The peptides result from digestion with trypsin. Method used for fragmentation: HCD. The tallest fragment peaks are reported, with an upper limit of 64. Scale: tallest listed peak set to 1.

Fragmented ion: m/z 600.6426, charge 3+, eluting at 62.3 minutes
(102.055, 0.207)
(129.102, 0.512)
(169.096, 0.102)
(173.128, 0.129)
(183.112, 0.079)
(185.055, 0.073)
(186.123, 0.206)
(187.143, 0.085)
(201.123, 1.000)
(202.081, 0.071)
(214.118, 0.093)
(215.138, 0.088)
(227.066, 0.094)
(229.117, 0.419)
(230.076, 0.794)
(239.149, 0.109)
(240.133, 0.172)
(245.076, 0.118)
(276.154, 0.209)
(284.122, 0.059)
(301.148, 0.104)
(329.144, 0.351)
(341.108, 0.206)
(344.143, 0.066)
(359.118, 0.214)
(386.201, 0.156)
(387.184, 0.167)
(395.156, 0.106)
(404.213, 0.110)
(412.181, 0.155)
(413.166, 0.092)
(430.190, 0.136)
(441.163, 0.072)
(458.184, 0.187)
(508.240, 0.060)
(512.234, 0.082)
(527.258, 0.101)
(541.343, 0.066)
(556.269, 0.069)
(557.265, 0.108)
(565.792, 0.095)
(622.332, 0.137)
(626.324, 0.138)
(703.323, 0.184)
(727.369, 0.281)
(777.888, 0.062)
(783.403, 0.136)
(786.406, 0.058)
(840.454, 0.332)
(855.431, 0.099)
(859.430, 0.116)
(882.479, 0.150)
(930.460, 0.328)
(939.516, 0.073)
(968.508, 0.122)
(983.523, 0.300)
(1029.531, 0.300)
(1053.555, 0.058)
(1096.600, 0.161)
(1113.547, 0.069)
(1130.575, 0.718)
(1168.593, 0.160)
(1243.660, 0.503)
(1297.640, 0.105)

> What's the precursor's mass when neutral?
1798.906 Da, which is the difference m/z − 1.00728 multiplied by 3.

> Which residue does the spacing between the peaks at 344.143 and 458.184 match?
Taking the difference yields 114.041, in agreement with asparagine (N), residue mass 114.043.

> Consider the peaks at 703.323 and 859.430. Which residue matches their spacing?
The spacing of 156.107 matches arginine (R), whose residue mass is 156.101.

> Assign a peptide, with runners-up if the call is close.
VEDNVLTVARPSDQKE
Confidence in the match: confident, 99%
Alternative assignments: none in contention

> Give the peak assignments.
201.123,a2
230.076,int(DN)
1130.575,y10
1243.660,y11
229.117,b2
329.144,int(DNV)
930.460,y8
1029.531,y9
359.118,int(EDN)
276.154,y2
102.055,immonium E
186.123,int(NV-CO)
341.108,int(EDN-H2O)
458.184,b4
703.323,y6
387.184,y3-NH3
386.201,y3-H2O
622.332,y11++
430.190,a4
245.076,int(ED)
859.430,y7
404.213,y3
565.792,y10++
227.066,int(ED-H2O)
214.118,int(NV)
215.138,int(LT)
187.143,int(LT-CO)
441.163,b4-NH3
202.081,int(DN-CO)
1113.547,y10-NH3
556.269,int(PSDQK)
344.143,b3
777.888,y14-NH3++
786.406,y14++

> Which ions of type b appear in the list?
b2, b3 and b4.